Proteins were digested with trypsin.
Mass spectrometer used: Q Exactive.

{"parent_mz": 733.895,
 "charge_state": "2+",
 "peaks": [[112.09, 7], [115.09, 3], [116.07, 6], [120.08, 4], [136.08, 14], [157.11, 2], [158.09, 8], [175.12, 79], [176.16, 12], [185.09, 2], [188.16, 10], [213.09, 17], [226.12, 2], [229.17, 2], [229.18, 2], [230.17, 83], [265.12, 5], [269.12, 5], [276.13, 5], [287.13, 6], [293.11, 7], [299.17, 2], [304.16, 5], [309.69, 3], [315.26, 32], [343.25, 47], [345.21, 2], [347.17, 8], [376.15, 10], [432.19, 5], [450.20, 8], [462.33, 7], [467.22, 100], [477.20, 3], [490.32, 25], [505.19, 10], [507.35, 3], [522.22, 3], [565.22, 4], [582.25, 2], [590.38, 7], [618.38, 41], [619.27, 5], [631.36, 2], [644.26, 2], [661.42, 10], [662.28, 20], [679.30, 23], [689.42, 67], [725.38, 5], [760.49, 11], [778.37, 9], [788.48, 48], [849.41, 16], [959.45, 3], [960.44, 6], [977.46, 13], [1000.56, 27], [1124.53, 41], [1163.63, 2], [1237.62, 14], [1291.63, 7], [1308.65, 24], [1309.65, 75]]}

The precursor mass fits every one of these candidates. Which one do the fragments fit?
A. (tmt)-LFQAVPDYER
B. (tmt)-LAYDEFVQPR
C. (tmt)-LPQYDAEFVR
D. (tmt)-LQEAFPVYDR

Choice A ((tmt)-LFQAVPDYER).

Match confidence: high
Peak labels:
175.12: y1 +R
304.16: y2 +E
467.22: y3 +Y
582.25: y4 +D
679.30: y5 +P
778.37: y6 +V
849.41: y7 +A
977.46: y8 +Q
1124.53: y9 +F
343.25: b1 +(tmt)-L
490.32: b2 +F
618.38: b3 +Q
689.42: b4 +A
788.48: b5 +V
1000.56: b7 +PD
1163.63: b8 +Y
157.11: y1-H2O
158.09: y1-NH3
287.13: y2-NH3
450.20: y3-NH3
565.22: y4-NH3
662.28: y5-NH3
959.45: y8-H2O
960.44: y8-NH3
315.26: a1
462.33: a2
590.38: a3
661.42: a4
760.49: a5
725.38: precursor-NH3²⁺
185.09: internal PD-CO
213.09: internal PD
265.12: internal YE-CO
276.13: internal FQ
293.11: internal YE
299.17: internal QAV
347.17: internal FQA
376.15: internal PDY
505.19: internal PDYE
112.09: imm(R-NH3)
120.08: imm(F)
136.08: imm(Y)
230.17: whole tag